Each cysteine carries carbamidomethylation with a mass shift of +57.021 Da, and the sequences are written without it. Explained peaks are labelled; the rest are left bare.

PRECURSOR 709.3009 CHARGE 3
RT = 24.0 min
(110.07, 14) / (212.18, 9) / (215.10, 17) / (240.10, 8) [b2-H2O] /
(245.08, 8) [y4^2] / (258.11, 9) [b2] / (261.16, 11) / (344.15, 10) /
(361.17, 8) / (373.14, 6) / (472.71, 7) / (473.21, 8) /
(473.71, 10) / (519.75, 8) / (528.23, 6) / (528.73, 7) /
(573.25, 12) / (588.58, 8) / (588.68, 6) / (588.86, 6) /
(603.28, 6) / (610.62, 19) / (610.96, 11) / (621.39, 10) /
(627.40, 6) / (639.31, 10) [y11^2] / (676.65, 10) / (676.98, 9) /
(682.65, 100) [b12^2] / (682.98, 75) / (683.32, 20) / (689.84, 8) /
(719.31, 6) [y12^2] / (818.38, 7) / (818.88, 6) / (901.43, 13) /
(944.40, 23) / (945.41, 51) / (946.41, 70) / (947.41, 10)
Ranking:
1. CPAVCTCSKDNALCENAR [strong, 90%]
Formula: C81H136N28O31S4
Mass error: -0.0 ppm
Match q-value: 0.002
Precursor neutral mass: 2124.881 Da

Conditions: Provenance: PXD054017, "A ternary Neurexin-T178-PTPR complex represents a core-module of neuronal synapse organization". Species listed for the study: Mus musculus and Rattus norvegicus. The sample: material: brain membrane fraction; treatment: none (input membranes); method: Q Exactive HF-X, HCD top25. Digestion: trypsin. Fragmented by HCD. Fragments were measured at unit resolution, so match them within 0.5 m/z.